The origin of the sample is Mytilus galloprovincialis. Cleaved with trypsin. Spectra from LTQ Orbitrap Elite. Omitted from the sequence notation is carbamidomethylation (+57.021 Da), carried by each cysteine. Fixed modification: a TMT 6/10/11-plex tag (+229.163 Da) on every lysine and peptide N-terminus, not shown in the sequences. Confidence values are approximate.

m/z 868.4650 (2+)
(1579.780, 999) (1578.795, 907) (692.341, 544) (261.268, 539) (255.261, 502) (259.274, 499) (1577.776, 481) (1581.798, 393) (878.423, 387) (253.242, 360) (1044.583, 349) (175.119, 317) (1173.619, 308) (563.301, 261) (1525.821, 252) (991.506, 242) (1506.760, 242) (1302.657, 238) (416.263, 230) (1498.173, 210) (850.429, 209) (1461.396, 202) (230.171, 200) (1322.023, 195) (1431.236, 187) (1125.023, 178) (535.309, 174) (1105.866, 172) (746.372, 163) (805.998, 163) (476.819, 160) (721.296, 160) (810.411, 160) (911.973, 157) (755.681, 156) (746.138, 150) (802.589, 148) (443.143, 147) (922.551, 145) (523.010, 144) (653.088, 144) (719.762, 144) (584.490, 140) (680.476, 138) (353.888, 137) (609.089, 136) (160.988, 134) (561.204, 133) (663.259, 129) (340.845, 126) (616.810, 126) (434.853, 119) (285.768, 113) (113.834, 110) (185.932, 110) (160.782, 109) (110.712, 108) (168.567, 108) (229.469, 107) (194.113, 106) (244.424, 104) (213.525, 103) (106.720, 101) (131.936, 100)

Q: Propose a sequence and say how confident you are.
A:
#1 GFEEWLLSELQR, 99%

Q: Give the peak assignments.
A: y1 = 175.119, cleaved tag = 230.171, y3 = 416.263, a3 = 535.309, b3 = 563.301, b4 = 692.341, a5 = 850.429, b5 = 878.423, b6 = 991.506, y8 = 1044.583, y9 = 1173.619, y10 = 1302.657